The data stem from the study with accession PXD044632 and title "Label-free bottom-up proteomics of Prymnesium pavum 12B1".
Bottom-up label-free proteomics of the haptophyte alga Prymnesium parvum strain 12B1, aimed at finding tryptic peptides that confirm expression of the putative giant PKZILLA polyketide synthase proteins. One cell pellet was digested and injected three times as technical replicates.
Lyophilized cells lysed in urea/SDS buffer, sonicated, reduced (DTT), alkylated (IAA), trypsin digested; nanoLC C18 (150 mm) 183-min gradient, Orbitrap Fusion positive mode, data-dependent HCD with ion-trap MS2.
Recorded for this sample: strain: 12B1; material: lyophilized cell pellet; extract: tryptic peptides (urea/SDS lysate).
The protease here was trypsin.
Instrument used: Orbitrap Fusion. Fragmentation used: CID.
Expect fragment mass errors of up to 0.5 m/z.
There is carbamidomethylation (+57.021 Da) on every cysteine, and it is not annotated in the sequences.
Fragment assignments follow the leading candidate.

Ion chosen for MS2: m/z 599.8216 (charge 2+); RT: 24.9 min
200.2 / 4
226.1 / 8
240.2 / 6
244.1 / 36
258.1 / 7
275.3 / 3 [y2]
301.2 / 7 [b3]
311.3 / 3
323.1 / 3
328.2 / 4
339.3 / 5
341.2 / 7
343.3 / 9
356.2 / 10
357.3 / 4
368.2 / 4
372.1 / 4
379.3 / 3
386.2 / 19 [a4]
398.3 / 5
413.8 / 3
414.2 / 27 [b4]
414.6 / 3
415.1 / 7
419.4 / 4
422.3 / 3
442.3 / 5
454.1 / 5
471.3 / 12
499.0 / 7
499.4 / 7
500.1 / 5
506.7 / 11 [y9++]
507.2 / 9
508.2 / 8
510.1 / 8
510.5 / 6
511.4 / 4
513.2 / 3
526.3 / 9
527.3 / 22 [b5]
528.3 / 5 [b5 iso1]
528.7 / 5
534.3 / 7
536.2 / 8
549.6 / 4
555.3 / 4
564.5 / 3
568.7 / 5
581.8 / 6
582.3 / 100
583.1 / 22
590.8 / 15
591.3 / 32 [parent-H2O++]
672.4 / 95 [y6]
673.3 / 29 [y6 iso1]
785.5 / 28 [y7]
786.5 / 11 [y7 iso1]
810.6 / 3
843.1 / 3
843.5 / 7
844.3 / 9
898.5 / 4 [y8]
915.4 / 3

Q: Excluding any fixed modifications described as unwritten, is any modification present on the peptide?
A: No, there is none to report.

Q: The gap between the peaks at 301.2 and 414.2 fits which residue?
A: Measured gap 113.0 versus residue mass 113.1: a match to leucine or isoleucine (L/I).

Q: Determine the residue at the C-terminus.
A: Lysine, symbol K.

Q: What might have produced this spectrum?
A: ADNIIPGQDKK - 99%

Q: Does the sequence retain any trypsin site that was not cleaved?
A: It contains 1, located after K10.

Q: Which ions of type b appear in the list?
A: b3, b4 and b5.